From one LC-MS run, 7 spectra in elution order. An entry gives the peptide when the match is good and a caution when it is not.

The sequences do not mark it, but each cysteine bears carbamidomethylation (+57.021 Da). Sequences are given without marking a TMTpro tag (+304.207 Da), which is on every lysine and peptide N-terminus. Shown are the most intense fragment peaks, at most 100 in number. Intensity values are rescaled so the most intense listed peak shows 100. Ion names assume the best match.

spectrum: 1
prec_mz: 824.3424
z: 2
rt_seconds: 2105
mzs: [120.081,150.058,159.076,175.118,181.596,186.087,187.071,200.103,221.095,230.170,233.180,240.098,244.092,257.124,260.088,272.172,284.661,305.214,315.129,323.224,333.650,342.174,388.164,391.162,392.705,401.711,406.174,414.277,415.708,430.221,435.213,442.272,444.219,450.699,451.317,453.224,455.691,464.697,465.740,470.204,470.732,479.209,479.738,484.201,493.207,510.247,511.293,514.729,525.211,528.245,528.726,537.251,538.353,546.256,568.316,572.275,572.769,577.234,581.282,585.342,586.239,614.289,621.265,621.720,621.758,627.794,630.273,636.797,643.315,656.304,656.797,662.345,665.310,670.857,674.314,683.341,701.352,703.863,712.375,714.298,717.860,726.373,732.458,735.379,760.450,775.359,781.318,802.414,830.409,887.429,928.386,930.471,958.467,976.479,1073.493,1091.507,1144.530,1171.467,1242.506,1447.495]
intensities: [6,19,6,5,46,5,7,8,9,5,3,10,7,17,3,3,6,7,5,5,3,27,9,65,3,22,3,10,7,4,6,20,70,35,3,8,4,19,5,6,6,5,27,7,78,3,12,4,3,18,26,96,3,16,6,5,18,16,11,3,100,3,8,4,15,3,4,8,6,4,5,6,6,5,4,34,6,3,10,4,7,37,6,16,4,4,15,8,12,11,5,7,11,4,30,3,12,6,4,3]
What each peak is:
120.081  F immonium
150.058  y1
159.076  int. AD-CO
186.087  int. QG
187.071  int. AD
200.103  int. AQ
221.095  y2
244.092  int. GAD
257.124  int. AQG
305.214  cleaved tag
315.129  int. DAQ
388.164  y4-H2O
391.162  int. DFGA
406.174  y4
414.277  a1
442.272  b1
444.219  b6-H3PO4(2+)
479.738  b7-H3PO4(2+)
484.201  b6-H2O(2+)
493.207  b6(2+)
511.293  b2-H3PO4
528.726  b7(2+)
537.251  b8-H3PO4(2+)
568.316  b3-H3PO4
572.769  b9-H3PO4(2+)
577.234  b8-H2O(2+)
586.239  b8(2+)
621.758  b9(2+)
636.797  b10-H3PO4(2+)
665.310  b11-H3PO4(2+)
683.341  b4-H3PO4
714.298  b11(2+)
775.359  p-H3PO4(2+)
781.318  b4
830.409  b5-H3PO4
887.429  b6-H3PO4
928.386  b5
958.467  b7-H3PO4
1073.493  b8-H3PO4
1144.530  b9-H3PO4
1171.467  b8
1242.506  b9
Putative peptide: HS(ph)GDFGADAQGAM, probability 0.99
PTMs: phosphorylation on S2; Calculated monoisotopic mass: 1646.6721 Da; Share of listed intensity explained: 64%; Stretches of unproven order: S2-D4, Q10-G11

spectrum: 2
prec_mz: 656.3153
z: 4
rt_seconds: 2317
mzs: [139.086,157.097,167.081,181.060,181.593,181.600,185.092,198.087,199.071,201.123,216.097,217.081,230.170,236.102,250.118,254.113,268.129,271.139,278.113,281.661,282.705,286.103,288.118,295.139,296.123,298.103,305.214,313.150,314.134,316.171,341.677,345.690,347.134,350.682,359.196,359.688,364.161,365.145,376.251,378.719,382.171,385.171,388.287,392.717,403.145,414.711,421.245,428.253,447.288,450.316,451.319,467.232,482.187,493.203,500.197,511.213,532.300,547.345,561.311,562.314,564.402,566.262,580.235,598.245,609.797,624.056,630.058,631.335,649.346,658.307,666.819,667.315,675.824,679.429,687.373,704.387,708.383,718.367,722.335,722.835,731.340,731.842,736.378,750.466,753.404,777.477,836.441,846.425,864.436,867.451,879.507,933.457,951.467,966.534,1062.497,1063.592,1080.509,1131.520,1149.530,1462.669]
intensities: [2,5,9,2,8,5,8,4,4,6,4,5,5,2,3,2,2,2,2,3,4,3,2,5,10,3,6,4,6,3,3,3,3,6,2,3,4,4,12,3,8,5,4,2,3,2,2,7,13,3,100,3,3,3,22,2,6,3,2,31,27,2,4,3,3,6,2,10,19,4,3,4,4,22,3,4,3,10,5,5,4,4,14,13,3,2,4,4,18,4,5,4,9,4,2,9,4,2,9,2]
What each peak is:
157.097  int. PS-CO
167.081  int. PS-H2O
185.092  int. PS
198.087  int. SQ-H2O
199.071  int. SE-H2O
216.097  int. SQ
217.081  int. SE
282.705  y2(2+)
288.118  int. SEA
295.139  int. PSQ-H2O
296.123  int. PSE-H2O
305.214  cleaved tag
313.150  int. PSQ
314.134  int. PSE
376.251  b1
385.171  int. PSEA
403.145  int. SEAD
447.288  b2
451.319  y1
500.197  int. PSEAD
532.300  y7(2+)
562.314  b3
564.402  y2
631.335  b4-H2O
649.346  b4
679.429  y3
708.383  a5
718.367  b5-H2O
736.378  b5
750.466  y4
836.441  a6
846.425  b6-H2O
864.436  b6
879.507  y5
933.457  b7-H2O
951.467  b7
966.534  y6
1062.497  b8-H2O
1063.592  y7
1080.509  b8
1149.530  b9-H3PO4
Putative peptide: AADSSQSES(ph)PSQPSEADIK, probability 0.90; or AADSSQSESPS(ph)QPSEADIK, probability 0.10
The site of the modification is ambiguous.
PTMs: phosphorylation on S9; Calculated monoisotopic mass: 2621.2355 Da; Share of listed intensity explained: 69%; Stretches of unproven order: S9-Q12

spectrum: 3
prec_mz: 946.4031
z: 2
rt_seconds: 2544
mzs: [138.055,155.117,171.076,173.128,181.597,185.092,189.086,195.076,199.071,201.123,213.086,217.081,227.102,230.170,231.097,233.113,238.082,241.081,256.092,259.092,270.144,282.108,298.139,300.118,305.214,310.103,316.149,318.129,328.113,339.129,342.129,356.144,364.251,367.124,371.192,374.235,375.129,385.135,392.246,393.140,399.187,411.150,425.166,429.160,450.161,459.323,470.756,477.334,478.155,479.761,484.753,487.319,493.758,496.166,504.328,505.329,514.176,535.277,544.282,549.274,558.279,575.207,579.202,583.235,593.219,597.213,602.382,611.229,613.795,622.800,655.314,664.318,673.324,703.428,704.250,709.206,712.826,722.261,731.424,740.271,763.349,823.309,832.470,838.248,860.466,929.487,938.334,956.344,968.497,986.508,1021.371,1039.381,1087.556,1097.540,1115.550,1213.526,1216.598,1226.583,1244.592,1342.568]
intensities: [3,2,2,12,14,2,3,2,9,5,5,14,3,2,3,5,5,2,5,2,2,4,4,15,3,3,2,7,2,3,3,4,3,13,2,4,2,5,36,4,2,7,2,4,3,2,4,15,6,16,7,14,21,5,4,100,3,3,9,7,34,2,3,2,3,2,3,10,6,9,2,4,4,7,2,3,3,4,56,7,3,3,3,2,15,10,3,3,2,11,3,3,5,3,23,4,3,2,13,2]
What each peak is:
173.128  int. TV-CO
189.086  int. TD-CO
199.071  int. TD-H2O
201.123  int. TV
213.086  int. ET-H2O
217.081  int. TD
227.102  int. PE
231.097  int. ET
233.113  y2
241.081  int. EE-H2O
259.092  int. EE
300.118  int. TDT-H2O
305.214  cleaved tag
316.149  y3-H2O
318.129  int. TDT
356.144  int. PEE
364.251  a1
392.246  b1
477.334  a2
487.319  b2-H2O
505.329  b2
602.382  b3
703.428  a4
709.206  int. PEES(ph)GE
731.424  b4
832.470  a5
860.466  b5
929.487  b6-H3PO4
986.508  b7-H3PO4
1115.550  b8-H3PO4
1213.526  b8
1244.592  b9-H3PO4
1342.568  b9
Putative peptide: SLPEES(ph)GEETDTVD, probability 0.99
PTMs: phosphorylation on S6; Calculated monoisotopic mass: 1890.7944 Da; Share of listed intensity explained: 56%; Stretches of unproven order: S6-E8, T10-T12, V13-D14

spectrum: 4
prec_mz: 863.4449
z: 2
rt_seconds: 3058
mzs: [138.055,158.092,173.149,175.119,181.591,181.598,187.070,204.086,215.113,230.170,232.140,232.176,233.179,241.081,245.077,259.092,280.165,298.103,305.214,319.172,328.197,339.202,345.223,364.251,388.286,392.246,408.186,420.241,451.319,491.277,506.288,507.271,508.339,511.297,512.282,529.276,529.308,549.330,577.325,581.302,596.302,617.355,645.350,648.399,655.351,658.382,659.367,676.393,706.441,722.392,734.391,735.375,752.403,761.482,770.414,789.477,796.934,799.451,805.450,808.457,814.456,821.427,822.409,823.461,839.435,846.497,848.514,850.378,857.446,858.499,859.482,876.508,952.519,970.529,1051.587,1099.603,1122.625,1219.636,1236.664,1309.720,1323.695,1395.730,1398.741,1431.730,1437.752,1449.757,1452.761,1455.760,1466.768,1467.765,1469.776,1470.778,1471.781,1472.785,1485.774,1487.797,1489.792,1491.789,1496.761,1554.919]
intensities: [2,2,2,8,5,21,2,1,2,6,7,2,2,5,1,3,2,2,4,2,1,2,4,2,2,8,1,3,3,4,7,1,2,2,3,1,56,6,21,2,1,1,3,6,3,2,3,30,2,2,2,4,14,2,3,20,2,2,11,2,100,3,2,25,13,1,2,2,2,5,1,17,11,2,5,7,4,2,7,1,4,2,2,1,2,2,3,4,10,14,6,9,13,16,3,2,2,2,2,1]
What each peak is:
158.092  y1-NH3
175.119  y1
215.113  y2-NH3
232.140  y2
305.214  cleaved tag
328.197  y3-NH3
345.223  y3
364.251  a1
392.246  b1
506.288  b2
511.297  y5-H2O
512.282  y5-NH3
529.308  y5
549.330  a3
577.325  b3
648.399  a4
655.351  y7-H3PO4
658.382  b4-H2O
659.367  b4-NH3
676.393  b4
752.403  y8-H3PO4
761.482  a5
789.477  b5
814.456  p-H3PO4(2+)
839.435  y9-H3PO4
848.514  a6
850.378  y8
858.499  b6-H2O
859.482  b6-NH3
876.508  b6
952.519  y10-H3PO4
1051.587  y11-H3PO4
1099.603  b9-H3PO4
1122.625  y12-H3PO4
1236.664  y13-H3PO4
Putative peptide: SNAVISPGS(ph)PSLGR, probability 0.99
PTMs: phosphorylation on S9; Calculated monoisotopic mass: 1724.8783 Da; Share of listed intensity explained: 60%; Stretches of unproven order: P7-S9, P10-S11

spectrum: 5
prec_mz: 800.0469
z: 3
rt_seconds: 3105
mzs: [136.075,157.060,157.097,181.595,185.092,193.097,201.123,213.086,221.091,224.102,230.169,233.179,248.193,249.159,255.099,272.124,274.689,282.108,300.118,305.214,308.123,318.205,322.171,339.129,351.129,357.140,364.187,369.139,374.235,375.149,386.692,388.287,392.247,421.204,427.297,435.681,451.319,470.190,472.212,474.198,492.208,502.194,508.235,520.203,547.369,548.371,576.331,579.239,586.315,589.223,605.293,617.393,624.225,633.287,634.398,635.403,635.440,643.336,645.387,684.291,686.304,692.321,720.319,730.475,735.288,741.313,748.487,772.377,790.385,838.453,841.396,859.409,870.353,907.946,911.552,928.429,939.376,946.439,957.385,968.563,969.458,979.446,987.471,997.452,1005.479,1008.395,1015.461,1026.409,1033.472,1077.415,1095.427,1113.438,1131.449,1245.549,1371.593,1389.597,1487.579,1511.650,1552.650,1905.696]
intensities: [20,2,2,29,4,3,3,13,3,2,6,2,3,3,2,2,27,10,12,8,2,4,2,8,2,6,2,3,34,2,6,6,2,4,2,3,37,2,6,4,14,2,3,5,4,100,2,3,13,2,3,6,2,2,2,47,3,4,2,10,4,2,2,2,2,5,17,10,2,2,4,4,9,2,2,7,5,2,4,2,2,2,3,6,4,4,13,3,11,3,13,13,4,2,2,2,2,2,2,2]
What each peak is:
136.075  Y immonium
157.097  int. SP-CO
185.092  int. SP
193.097  int. GY-CO
201.123  int. LS
213.086  int. PN(deam)
221.091  int. GY
272.124  int. SSP
274.689  y2(2+)
282.108  int. SPD-H2O
300.118  int. SPD
305.214  cleaved tag
308.123  int. SGY
318.205  y3(2+)
357.140  int. PDSG
364.187  int. YLS
392.247  b1
421.204  int. SGYL
451.319  y1
520.203  int. PDSGY
548.371  y2
576.331  a3
586.315  b3-H2O
617.393  y3-H2O
633.287  int. PDSGYL
635.403  y3
643.336  b4-H2O
730.475  y4-H2O
748.487  y4
772.377  b5-H2O
790.385  b5
859.409  b6-H3PO4
911.552  y5
939.376  b6-H2O
946.439  b7-H3PO4
957.385  b6
968.563  y6
1026.409  b7-H2O
1033.472  b8-H3PO4
1113.438  b8-H2O
1131.449  b8
1245.549  b10-H3PO4
1389.597  b12-H3PO4
1487.579  b12
Putative peptide: SPN(deam)GES(ph)SSPDSGYLSPK, probability 0.75; or another sequence or form, probability 0.25

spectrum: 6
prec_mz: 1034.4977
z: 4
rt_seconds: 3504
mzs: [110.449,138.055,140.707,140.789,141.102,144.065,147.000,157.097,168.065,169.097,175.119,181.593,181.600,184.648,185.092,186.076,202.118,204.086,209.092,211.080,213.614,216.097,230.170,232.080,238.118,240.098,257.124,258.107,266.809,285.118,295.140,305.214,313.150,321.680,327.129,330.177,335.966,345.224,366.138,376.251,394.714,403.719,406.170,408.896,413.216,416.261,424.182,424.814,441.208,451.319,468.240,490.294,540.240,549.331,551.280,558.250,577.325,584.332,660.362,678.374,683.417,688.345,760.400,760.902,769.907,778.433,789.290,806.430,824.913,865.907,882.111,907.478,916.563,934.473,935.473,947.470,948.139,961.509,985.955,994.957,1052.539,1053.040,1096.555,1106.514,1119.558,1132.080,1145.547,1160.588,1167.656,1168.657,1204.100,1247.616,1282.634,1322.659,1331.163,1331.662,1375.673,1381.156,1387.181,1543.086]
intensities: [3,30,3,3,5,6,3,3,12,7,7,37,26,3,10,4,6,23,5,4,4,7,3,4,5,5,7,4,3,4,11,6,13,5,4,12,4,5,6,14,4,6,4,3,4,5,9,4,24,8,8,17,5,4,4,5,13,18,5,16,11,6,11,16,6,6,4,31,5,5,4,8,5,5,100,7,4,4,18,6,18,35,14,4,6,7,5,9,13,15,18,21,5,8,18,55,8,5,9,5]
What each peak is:
175.119  y1
216.097  int. SGA
295.140  int. PSQ-H2O
305.214  cleaved tag
313.150  int. PSQ
345.224  y3
376.251  b1
416.261  y4
441.208  int. PSQQ
490.294  b2
549.331  a3
577.325  b3
584.332  y12(2+)
660.362  b4-H2O
678.374  b4
683.417  y7
760.400  y16-H3PO4(2+)
760.902  y16-H3PO4(2+)+i
778.433  a5
806.430  b5
907.478  a6
935.473  b6
947.470  y20-H3PO4(2+)
1052.539  y22-H3PO4(2+)
1053.040  y22-H3PO4(2+)+i
1119.558  b8
1167.656  y12
1168.657  y12+i
1247.616  b9
1282.634  y28-H3PO4(2+)
1331.163  y29-H3PO4(2+)
1331.662  y29-H3PO4(2+)+i
1375.673  b10
Putative peptide: ANSTQEPSQQPASSGASPLSASEGPES(ph)PGSSRPAVAGLR selected as M+1, probability 0.98
PTMs: phosphorylation on S27; Calculated monoisotopic mass: 4132.9623 Da; Share of listed intensity explained: 53%; Stretches of unproven order: P7-S8, P11-S27, P28-R32, P33-V35, G37-L38

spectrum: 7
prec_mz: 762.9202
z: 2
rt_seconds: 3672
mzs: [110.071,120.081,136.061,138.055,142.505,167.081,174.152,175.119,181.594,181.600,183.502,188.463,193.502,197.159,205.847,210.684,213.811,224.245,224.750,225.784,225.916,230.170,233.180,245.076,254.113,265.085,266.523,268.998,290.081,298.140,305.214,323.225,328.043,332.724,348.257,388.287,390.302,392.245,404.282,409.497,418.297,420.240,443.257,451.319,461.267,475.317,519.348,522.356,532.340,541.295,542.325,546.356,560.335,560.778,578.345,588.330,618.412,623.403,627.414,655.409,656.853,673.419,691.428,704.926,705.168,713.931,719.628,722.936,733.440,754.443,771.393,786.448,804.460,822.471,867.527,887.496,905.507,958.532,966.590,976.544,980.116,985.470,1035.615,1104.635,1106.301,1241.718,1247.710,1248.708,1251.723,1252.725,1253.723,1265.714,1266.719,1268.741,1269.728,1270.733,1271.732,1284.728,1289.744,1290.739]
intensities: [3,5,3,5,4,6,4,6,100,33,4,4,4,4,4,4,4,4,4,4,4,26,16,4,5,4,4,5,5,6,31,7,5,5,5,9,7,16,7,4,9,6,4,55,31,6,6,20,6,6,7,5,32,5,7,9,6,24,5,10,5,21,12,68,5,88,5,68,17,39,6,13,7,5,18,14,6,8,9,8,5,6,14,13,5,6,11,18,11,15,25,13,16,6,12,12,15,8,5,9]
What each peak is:
305.214  cleaved tag
392.245  b1
451.319  y1
461.267  b2-H3PO4
522.356  y2
560.335  b3-H3PO4
623.403  y3
673.419  b4-H3PO4
713.931  p-H3PO4(2+)
754.443  y4
771.393  b4
804.460  b5-H3PO4
867.527  y5
905.507  b6-H3PO4
966.590  y6
976.544  b7-H3PO4
985.470  b6-H2O
1035.615  y7-H3PO4
Putative peptide: SS(ph)VIMTAK, probability 0.99
PTMs: phosphorylation on S2; Calculated monoisotopic mass: 1523.8280 Da; Share of listed intensity explained: 33%; Stretches of unproven order: none

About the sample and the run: The sample was taken from Mus musculus. Recorded for this sample: strain: Collaborative Cross strains (mixed in multiplex); material: heart; treatment: fasted 6 hours; extract: Fe-NTA phosphopeptide enrichment; multiplexed samples: male and female mice of 58 Collaborative Cross strains plus pooled reference. The protease here was trypsin. The technique used to fragment the peptides was HCD.